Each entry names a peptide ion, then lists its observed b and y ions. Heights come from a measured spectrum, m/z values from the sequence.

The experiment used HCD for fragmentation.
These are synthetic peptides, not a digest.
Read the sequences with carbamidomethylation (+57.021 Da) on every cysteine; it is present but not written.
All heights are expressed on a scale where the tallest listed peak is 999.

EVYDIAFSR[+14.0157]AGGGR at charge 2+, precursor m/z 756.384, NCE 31
175.12 60 y1
229.12 90 b2
346.18 40 y4
392.18 20 b3
417.22 80 y5
446.74 50 y9^2+
503.28 999 y10^2+
507.21 90 b4
560.80 50 y11^2+
620.29 20 b5
642.33 70 y12^2+
691.33 20 b6
691.86 140 y13^2+
1095.55 20 b9
1120.59 20 y11
1337.65 40 b13

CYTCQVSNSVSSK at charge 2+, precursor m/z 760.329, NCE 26
147.11 40 y1
234.14 140 y2
321.18 460 y3
324.10 500 b2
420.25 50 y4
425.15 460 b3
507.28 140 y5
548.26 60 y10^2+
598.78 70 y11^2+
621.32 200 y6
708.35 829 y7
713.24 80 b5
807.42 490 y8
812.31 170 b6
935.48 400 y9
1095.51 699 y10
1196.56 999 y11

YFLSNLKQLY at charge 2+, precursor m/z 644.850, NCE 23
182.08 639 y1
295.17 290 y2
311.14 999 b2
423.22 70 y3
424.22 270 b3
489.78 150 y8^2+
497.77 300 b8^2+
511.26 80 b4
551.32 220 y4
554.31 629 b9^2+
563.32 60 y9^2+
625.30 50 b5
664.40 100 y5
738.38 120 b6
778.45 150 y6
865.48 480 y7
866.48 210 b7
978.56 619 y8
994.54 420 b8
1107.62 370 b9
1125.63 60 y9

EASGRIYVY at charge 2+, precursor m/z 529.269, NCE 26
182.08 999 y1
201.09 97 b2
281.15 301 y2
389.20 64 b7^2+
429.23 11 y7^2+
438.73 75 b8^2+
444.21 21 y3
501.24 21 b5
614.33 64 b6
770.42 75 y6
777.39 354 b7
857.45 408 y7
876.46 559 b8
928.49 43 y8

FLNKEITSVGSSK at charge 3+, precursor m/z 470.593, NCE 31
147.11 110 y1
161.09 50 y3^2+
234.14 190 y2
239.14 40 y5^2+
261.16 180 b2
282.65 20 y6^2+
316.67 30 b5^2+
321.18 120 y3
333.18 40 y7^2+
378.20 999 y4
423.74 40 b7^2+
467.26 50 b8^2+
477.27 470 y5
503.30 100 b4
518.29 70 y10^2+
545.30 30 b10^2+
564.30 949 y6
575.31 180 y11^2+
631.85 20 y12^2+
632.34 250 b5
665.35 589 y7
745.42 130 b6
778.43 100 y8
846.47 30 b7
907.47 70 y9
933.50 40 b8